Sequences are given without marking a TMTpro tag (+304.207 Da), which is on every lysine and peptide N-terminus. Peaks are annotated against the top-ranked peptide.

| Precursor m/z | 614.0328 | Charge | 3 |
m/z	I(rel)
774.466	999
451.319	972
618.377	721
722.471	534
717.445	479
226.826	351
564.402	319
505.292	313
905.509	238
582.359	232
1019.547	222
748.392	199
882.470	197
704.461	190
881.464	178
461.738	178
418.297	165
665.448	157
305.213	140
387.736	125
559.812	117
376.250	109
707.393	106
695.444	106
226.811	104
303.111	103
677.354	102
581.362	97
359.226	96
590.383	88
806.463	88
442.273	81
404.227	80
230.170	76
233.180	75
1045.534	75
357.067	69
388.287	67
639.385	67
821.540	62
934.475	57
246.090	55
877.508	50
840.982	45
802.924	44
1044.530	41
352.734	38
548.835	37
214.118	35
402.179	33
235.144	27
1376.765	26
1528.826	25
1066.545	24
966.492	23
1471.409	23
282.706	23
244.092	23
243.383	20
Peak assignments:
- y1, 451.319
- y2, 564.402
- y2^2, 282.706
- y3, 665.448
- y4, 722.471
- y5, 821.540
- b1, 376.250
- b2, 505.292
- b3, 618.377
- b4, 717.445
- b5, 774.466
- b6, 905.509
- b7, 1019.547
- y4-H2O, 704.461
- y4-H2O^2, 352.734
- a3, 590.383
- a6, 877.508
- internal-NV, 214.118
- internal-MN, 246.090
- internal-GMN, 303.111
- internal-VGMN, 402.179
- cleaved tag, 305.213
Peptide matches:
1. AQ[Deamidated]IVGMNVGTLK 0.99
PTMs: deamidation on Q2 | Formula: C69[13C]14H144N16[15N]4O23S | Intensity explained: 63% | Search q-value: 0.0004

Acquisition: Digest: trypsin. Data acquired on Orbitrap Fusion Lumos.